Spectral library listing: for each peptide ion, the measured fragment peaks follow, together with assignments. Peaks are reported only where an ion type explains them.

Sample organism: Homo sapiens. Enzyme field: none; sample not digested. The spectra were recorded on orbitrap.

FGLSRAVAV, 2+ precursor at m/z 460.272
> 72.082/393 <Imm-V>
> 86.097/573 <Imm-L/I>
> 118.087/216 <y1>
> 120.081/1000 <Imm-F>
> 177.103/37 <a2>
> 189.124/224 <y2>
> 201.124/32 <int. LS>
> 205.098/155 <b2>
> 602.363/168 <y6>
> 632.354/47 <b6>
> 703.425/388 <a7>
> 715.449/55 <y7>
> 731.423/41 <b7>
> 772.469/271 <y8>
Estimated confidence: almost certain, 99%

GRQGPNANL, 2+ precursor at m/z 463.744
> 70.066/370 <Imm-P>
> 84.045/81 <Imm-Q-NH3>
> 86.097/1000 <Imm-L/I>
> 87.056/184 <Imm-N>
> 132.102/181 <y1>
> 186.088/68 <int. QG>
> 214.130/76 <b2>
> 229.119/123 <y2-NH3>
> 246.146/142 <y2>
> 399.213/75 <b4>
> 593.283/235 <b6-NH3>
> 610.307/225 <b6>
> 653.349/212 <a7>
> 664.316/213 <b7-NH3>
> 681.345/480 <b7>
> 795.391/90 <b8>
Estimated confidence: almost certain, 99%

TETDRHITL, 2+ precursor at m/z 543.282
> 86.097/674 <Imm-L/I>
> 110.072/135 <Imm-H>
> 132.102/112 <y1>
> 203.103/372 <a2>
> 215.139/167 <y2-H2O>
> 231.098/181 <b2>
> 233.150/326 <y2>
> 603.273/92 <b5>
> 712.335/116 <a6>
> 740.332/1000 <b6>
> 853.417/618 <b7>
> 855.469/579 <y7>
> 936.453/311 <b8-H2O>
> 954.464/525 <b8>
> 1085.558/783 <precursor>
Estimated confidence: almost certain, 99%

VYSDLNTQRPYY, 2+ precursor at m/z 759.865
> 136.076/468 <Imm-Y>
> 233.128/45 <int. PY-CO>
> 235.145/492 <a2>
> 261.124/59 <int. PY>
> 263.140/279 <b2>
> 442.198/59 <y3>
> 447.188/45 <b4-H2O>
> 598.302/94 <y4>
> 827.403/196 <y6>
> 941.447/437 <y7>
> 1054.532/320 <y8>
> 1169.557/112 <y9>
> 1239.572/78 <y10-NH3>
> 1256.590/1000 <y10>
Estimated confidence: almost certain, 99%